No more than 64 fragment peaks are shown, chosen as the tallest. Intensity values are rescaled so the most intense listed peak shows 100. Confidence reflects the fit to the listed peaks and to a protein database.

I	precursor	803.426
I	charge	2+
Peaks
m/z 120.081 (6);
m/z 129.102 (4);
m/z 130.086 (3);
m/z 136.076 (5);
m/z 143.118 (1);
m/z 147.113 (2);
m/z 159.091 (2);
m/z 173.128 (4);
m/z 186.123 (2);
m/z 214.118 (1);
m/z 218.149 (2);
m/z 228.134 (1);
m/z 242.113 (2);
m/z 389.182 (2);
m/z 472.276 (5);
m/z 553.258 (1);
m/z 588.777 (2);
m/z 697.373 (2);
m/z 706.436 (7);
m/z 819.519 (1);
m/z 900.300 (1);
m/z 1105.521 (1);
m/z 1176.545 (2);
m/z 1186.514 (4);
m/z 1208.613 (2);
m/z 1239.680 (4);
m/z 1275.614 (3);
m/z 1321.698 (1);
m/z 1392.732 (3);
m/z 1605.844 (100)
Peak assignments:
147.113  y1+ +K
218.149  y2+ +A
1208.613  y11+
1321.698  y12+ +L
1392.732  y13+ +A
214.118  b2+ +NV
1105.521  b10+
1176.545  b11+ +A
1275.614  b12+ +V
129.102  y1-H2O+
130.086  y1-NH3+
186.123  a2+
1605.844  parent+
Peptide matches:
- NVALEEQAVEAVLAK and a sodium ion in place of a proton (+21.982 Da), position not fixed by the fragments [0.40]
Neutral mass: 1604.837 Da

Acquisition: Peptides were generated by digestion with trypsin. Instrument: Orbitrap Fusion Lumos. Where isotope peaks gave a fragment's charge, it was converted to its singly charged m/z.